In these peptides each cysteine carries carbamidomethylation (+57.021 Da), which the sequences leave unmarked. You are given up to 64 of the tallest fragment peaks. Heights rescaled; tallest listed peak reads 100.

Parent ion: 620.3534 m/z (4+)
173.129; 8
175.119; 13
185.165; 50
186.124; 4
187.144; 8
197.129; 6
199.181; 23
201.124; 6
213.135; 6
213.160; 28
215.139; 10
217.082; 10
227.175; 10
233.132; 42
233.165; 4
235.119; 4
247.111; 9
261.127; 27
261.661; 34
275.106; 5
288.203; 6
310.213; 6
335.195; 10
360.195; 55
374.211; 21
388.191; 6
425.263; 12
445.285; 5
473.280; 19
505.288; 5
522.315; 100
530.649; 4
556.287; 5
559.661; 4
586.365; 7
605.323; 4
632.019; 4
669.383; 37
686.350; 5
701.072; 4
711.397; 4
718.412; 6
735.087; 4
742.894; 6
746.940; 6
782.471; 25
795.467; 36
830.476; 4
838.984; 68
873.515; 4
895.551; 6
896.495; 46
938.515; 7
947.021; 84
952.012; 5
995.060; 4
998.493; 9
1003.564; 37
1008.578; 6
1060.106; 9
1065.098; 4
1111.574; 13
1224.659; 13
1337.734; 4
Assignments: 522.315 -> y4, 947.021 -> y16²⁺, 838.984 -> y14²⁺, 360.195 -> b3, 185.165 -> a2, 896.495 -> y15²⁺, 233.132 -> internal M(ox)L-CO, 1003.564 -> y17²⁺, 669.383 -> y5, 795.467 -> y13²⁺, 261.661 -> y4²⁺, 213.160 -> b2, 261.127 -> internal M(ox)L, 782.471 -> y6, 199.181 -> internal LL-CO, 374.211 -> internal M(ox)LL, 473.280 -> b4, 175.119 -> y1, 425.263 -> y3, 227.175 -> internal LL, 217.082 -> internal TD, 215.139 -> internal LT, 335.195 -> y5²⁺, 247.111 -> internal VM(ox), 1060.106 -> y18²⁺, 187.144 -> internal LT-CO, 938.515 -> y16-NH3²⁺, 586.365 -> b5, 895.551 -> y7, 197.129 -> internal LT-H2O, 213.135 -> y3²⁺, 288.203 -> y2, 742.894 -> b13²⁺, 746.940 -> y12²⁺, 445.285 -> a4, 505.288 -> y4-NH3, 235.119 -> internal PH, 530.649 -> y13³⁺, 830.476 -> y14-NH3²⁺, 559.661 -> y14³⁺
Peptide candidates:
1) LVM(ox)LLTDSPNIRDVILFPHLR (prob. 0.99)
Modifications: oxidation on M3 | Molecular formula: C113H188N30O30S | Theoretical neutral mass: 2477.3828 Da | Mass error: +0.7 ppm | Explained intensity: 87% | Backbone bonds with an ion: 16 of 20 | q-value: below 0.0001 | Source protein: Lysine--tRNA ligase (lysS, Q0KCG3) | Position in protein: 491-511 | Order taken from the database: L1-V2, N10-D13

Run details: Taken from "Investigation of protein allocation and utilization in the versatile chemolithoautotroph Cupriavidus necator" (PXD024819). Origin (species): Cupriavidus necator H16. Recorded for this sample: strain: H16 (DSM 428); genome: GCA_000009285.2; material: whole cells; setting: chemostat steady state; medium: minimal medium, ammonium limitation (fructose carbon source); dilution rate: 0.25 per hour. Peptides were produced with trypsin as the protease. Data were collected with HCD fragmentation on Q Exactive HF.